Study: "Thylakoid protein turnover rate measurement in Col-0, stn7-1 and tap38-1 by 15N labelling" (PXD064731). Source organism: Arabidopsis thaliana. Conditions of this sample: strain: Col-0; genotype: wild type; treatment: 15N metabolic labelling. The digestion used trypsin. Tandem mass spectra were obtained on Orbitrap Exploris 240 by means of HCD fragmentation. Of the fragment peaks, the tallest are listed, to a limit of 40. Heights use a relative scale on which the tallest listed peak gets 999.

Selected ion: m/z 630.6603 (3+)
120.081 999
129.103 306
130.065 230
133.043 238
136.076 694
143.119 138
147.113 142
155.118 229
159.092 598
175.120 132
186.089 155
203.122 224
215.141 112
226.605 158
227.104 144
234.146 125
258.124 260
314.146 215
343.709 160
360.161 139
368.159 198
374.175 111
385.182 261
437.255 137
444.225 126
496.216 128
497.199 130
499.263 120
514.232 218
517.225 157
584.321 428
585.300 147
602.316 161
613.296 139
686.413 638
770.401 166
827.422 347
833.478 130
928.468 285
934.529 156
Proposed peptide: VMELVGLGYTGWFVYR - probable
Modified residues: none | Formula: C91H132N20O22S | Precursor error: +2.4 ppm | Backbone bonds with an ion: 7 of 15 | Measured neutral mass: 1888.959 Da
Annotation:
* 120.081 = F immonium
* 136.076 = Y immonium
* 159.092 = W immonium
* 175.120 = y(1)
* 203.122 = a(2)
* 360.161 = b(3)
* 374.175 = int(MEL)
* 437.255 = y(3)
* 584.321 = y(4)
* 770.401 = y(5)
* 827.422 = y(6)
* 928.468 = y(7)